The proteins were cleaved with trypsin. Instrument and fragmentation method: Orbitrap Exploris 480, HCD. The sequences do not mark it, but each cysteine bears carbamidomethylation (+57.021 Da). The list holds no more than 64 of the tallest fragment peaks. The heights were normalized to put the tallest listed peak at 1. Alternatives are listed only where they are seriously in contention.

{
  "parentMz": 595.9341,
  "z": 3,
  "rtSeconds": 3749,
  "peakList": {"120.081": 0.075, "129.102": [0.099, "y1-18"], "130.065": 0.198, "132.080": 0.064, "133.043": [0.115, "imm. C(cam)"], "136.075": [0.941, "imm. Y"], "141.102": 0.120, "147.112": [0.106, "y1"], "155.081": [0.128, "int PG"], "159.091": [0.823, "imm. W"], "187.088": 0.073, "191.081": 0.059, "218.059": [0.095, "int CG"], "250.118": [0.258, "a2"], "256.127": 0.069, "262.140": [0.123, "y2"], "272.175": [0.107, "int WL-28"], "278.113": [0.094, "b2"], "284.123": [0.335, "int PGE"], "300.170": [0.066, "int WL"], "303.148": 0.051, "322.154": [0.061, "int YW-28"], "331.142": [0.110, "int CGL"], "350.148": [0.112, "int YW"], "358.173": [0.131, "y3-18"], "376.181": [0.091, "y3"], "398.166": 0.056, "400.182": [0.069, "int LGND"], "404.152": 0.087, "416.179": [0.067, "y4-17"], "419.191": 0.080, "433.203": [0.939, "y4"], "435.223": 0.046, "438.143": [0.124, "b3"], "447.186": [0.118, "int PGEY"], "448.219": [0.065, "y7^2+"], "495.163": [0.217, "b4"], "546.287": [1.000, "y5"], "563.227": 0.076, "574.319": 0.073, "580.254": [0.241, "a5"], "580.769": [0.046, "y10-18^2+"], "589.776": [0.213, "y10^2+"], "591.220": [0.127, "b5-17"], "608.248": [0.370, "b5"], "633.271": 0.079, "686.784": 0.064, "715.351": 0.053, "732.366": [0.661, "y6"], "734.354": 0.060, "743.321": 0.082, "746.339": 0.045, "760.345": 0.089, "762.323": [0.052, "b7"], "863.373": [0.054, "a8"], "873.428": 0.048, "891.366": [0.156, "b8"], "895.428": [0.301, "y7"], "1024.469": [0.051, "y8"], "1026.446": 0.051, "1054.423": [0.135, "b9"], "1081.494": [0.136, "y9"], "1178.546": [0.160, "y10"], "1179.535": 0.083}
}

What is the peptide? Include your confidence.
NYCGLPGEYWLGNDK
Chance of being right: 0.99

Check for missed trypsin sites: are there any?
Zero missed sites.

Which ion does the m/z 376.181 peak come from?
The signal at m/z 376.181 is annotated y3: the last 3 residues (NDK), charge 1+.